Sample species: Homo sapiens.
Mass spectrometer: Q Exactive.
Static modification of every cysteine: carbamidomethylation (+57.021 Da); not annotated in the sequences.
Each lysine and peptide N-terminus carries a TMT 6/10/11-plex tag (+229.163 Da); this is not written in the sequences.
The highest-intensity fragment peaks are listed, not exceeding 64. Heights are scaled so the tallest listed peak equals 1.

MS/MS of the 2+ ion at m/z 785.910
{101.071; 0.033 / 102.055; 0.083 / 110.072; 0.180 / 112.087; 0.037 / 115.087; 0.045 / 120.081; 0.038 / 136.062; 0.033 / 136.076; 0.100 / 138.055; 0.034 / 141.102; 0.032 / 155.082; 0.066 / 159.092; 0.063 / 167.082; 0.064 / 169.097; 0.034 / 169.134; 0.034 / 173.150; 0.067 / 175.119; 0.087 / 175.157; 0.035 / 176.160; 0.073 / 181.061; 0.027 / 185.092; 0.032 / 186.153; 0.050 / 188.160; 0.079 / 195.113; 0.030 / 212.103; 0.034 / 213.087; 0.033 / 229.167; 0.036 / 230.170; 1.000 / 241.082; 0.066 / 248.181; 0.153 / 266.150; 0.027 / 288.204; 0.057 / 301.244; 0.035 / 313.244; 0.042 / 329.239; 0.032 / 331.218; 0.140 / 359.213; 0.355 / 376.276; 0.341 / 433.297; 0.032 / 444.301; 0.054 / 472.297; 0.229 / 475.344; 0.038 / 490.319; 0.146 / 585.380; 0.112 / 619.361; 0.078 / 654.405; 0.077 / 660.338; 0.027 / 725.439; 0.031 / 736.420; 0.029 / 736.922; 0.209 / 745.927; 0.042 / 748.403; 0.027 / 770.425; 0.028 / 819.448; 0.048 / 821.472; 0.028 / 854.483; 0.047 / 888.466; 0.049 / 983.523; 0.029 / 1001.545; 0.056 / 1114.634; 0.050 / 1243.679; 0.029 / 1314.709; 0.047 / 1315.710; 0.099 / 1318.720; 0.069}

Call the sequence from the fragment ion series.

Precursor record: m/z 785.910 | charge 2+ | neutral mass 1569.805 Da.

Reading the y ions from the C-terminus, with water plus a proton (19.018) as the start:
y1 376.276: +357.258 = K(+229.16)
y2 490.319: +114.043 = N
y3 619.361: +129.042 = E
y4 748.403: +129.042 = E
y5 819.448: +71.045 = A
Intact peptide (MH+) less the final y ion: 751.36 = a gap (residues unknown)

In the b series, reading runs from the N-terminus and begins at a proton (1.007):
b1 359.213: +358.206 = E with the terminal +229.16
b2 472.297: +113.084 = L/I
b3 585.380: +113.083 = L/I

The complement of y 819.448 lies 166.99 from b 585.380: S(+79.97)

Peptide: ELLS[+79.9663]AEENK | calculated mass: 1569.806 Da. The steps do not tell L from I, so the letters chosen there are not shown by the ladders.

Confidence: secure
Peak annotations: 376.276 y1 +K, 490.319 y2 +N, 619.361 y3 +E, 748.403 y4 +E, 819.448 y5 +A, 359.213 b1 +E, 472.297 b2 +L, 585.380 b3 +L, 888.466 y6-H3PO4, 1001.545 y7-H3PO4, 1114.634 y8-H3PO4, 654.405 b4-H3PO4, 725.439 b5-H3PO4, 854.483 b6-H3PO4, 983.523 b7-H3PO4, 331.218 a1, 444.301 a2, 736.922 precursor-H3PO4^2, 102.055 immonium E, 230.170 tag ion